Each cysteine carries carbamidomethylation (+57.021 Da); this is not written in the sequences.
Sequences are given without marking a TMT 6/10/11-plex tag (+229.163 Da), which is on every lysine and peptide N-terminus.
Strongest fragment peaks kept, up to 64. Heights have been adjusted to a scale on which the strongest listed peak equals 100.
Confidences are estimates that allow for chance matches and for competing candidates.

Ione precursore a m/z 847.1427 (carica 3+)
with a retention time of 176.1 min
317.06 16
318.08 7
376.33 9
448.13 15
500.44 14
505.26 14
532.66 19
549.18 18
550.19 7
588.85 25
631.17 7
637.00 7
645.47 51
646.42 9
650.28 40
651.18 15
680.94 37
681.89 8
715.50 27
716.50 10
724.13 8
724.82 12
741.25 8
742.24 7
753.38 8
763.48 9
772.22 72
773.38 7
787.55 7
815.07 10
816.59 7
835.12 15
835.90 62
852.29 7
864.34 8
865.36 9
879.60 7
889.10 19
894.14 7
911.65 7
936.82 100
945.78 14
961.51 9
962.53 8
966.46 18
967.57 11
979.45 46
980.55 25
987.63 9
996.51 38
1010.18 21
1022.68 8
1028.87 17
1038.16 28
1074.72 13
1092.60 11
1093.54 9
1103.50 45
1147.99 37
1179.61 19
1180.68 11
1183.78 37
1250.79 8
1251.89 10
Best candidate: AAQPGVVNPILASIDTITTMAAR [99%]
PTMs: only the fixed ones
Chemical formula: C108[13C]4H192N29[15N]O34S
Calculated monoisotopic mass: 2538.4042 Da
Intensity explained: 50%
Bond coverage: 14 of 22
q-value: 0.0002
Protein match: Mevalonate kinase (PAPYR_171, A0ABQ8UZZ9)
Protein positions: 278-300
Order not shown by the fragments: A1-V6, P9-L11, A22-R23
Annotated peaks:
b14-H2O²⁺ 772.22
b11²⁺ 645.47
y9 979.45
y6 650.28
b18²⁺ 996.51
b12²⁺ 680.94
b21²⁺ 1147.99
b13-H2O²⁺ 715.50
y9+i 980.55
y11 1179.61
b16²⁺ 889.10
b8 966.46
y5 549.18
y3 317.06
y4 448.13
y6+i 651.18
b17²⁺ 945.78
b13²⁺ 724.82
y10 1092.60
b8+i 967.57
y11+i 1180.68
y10+i 1093.54
y8 864.34
b6 753.38
y17²⁺ 894.14
y15²⁺ 787.55
y5+i 550.19
b7 852.29

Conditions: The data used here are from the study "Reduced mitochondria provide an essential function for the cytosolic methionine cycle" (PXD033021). The sample material stems from Paratrimastix pyriformis. The sample: material: cells; tmt channels: differential centrifugation subcellular fractions (LOPIT). Protease used: trypsin. MS/MS on Orbitrap Fusion, fragmentation by CID. Low-resolution MS/MS; allow 0.5 m/z on fragment masses.